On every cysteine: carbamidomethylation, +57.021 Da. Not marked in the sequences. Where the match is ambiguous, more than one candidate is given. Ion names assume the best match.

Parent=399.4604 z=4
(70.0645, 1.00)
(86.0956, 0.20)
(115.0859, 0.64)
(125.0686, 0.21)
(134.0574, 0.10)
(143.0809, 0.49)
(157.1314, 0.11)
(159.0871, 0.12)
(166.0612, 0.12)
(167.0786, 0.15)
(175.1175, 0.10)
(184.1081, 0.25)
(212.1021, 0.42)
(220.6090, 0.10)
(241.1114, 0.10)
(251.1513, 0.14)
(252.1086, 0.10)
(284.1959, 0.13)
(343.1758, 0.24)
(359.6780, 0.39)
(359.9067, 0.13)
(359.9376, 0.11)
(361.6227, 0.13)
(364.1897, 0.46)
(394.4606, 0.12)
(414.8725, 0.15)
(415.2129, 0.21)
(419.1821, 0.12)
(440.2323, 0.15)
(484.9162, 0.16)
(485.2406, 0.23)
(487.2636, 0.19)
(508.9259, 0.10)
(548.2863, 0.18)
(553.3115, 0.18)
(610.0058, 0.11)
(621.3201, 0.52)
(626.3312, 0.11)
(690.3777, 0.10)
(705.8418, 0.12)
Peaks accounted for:
175.12 → y1
440.23 → y4
553.31 → y5
690.38 → y6
487.26 → y8^2+
621.32 → y11^2+
484.92 → y13^3+
143.08 → b2
125.07 → b2-H2O
115.09 → a2
184.11 → int. PN-CO
212.10 → int. PN
251.15 → int. HL
70.06 → imm P
86.10 → imm L/I
Candidate: AAPNPNGPWHLGHAR
Match probability: 90%
Mods: none | Matched intensity: 55% | Bonds covered: 7 of 14 | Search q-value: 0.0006 | Protein match: Glutamate--tRNA ligase (gltX, I3R853) | Taxon: Haloferax mediterranei | Measured neutral mass: 1593.812 Da

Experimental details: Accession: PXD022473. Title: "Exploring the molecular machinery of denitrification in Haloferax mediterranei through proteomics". The biological material was derived from Haloferax mediterranei ATCC 33500. Sample details: strain: R-4 (ATCC 33500); material: membrane fraction (detergent micelles); genotype: wild type; treatment: anaerobic with 50 mM nitrate (denitrifying); time: 6 days anaerobic incubation; medium: 20% salt water with 0.5% yeast extract; extract: Triton X-100 solubilised membrane proteins; method: reversed-phase peptide LC, positive ESI QTOF, Auto MS/MS. The digestion used trypsin. Fragment ions were generated by CID.